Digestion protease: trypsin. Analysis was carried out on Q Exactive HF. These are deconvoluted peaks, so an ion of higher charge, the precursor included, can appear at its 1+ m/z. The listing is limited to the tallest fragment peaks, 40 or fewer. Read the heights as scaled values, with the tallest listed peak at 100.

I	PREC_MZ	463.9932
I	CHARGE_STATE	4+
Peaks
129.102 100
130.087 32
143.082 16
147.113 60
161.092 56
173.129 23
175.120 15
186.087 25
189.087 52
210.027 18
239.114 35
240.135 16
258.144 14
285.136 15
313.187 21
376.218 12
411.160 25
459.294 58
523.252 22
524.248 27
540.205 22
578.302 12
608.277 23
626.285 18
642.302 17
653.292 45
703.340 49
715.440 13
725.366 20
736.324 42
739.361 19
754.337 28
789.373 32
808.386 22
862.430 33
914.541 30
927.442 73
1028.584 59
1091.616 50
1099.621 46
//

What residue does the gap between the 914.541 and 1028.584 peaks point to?
Subtraction gives 114.043, which matches the residue mass of asparagine (N) (114.043).

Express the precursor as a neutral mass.
Evaluating 4 × (m/z − 1.00728) gives 1851.944 Da.

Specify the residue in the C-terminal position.
Lysine, written K.

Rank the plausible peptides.
ITHGDETANAQQKPSKK (confidence 0.99)

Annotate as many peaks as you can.
147.11  y1
459.29  y4
715.44  y6
914.54  y8
1028.58  y9
1099.62  y10
524.25  b5
653.29  b6
754.34  b7
129.10  y1-H2O
130.09  y1-NH3
736.32  b7-H2O
313.19  int(KPS)
411.16  int(THGD)

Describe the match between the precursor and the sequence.
The deviation from the calculated m/z of 463.9932 is -0.1 ppm.

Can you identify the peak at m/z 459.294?
The m/z 459.294 peak is y4, meaning the last 4 residues (PSKK), charge 1+.

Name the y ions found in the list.
y1, y4, y6, y8, y9 and y10.

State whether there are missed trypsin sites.
Yes: after K16 (1 in all).